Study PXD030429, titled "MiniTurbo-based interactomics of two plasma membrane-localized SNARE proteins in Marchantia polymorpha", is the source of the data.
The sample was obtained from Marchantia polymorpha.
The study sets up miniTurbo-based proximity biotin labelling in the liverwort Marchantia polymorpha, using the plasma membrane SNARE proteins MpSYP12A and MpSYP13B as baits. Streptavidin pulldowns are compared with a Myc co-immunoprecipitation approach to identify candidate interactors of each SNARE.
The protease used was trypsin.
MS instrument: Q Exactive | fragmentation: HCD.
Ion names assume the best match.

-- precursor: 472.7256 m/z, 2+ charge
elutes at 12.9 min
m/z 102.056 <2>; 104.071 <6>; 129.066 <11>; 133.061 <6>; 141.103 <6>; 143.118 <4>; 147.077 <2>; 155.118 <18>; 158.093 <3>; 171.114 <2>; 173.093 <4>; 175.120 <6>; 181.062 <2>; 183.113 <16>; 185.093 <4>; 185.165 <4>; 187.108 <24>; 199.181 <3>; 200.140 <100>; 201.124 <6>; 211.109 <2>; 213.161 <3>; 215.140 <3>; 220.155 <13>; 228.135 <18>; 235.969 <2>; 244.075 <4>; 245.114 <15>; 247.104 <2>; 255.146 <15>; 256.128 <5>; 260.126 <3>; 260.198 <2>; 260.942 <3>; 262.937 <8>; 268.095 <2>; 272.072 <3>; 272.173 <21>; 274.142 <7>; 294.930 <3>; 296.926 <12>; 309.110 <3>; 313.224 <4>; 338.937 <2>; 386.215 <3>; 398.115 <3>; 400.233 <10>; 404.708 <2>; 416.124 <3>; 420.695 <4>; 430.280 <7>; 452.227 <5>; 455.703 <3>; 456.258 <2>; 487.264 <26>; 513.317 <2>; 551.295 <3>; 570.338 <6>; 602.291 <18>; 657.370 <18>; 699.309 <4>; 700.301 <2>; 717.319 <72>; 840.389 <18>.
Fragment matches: 175.120 -> y1 +R, 272.173 -> y2 +P, 386.215 -> y3 +N, 487.264 -> y4 +T, 602.291 -> y5 +D, 717.319 -> y6 +D, 228.135 -> b2 +NI, 158.093 -> y1-17, 255.146 -> y2-17, 699.309 -> y6-18, 211.109 -> b2-17, 200.140 -> a2
Best match: NIDDTNPR
Reliability: 0.99
PTMs: none | Elemental formula: C37H61N13O16 | Theoretical neutral mass: 943.4359 Da | Explained intensity: 48% | Bonds covered: 6 of 7 | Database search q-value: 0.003 | Organism: Marchantia polymorpha | Measured neutral mass: 943.437 Da | Residues the ladder does not order: N1-I2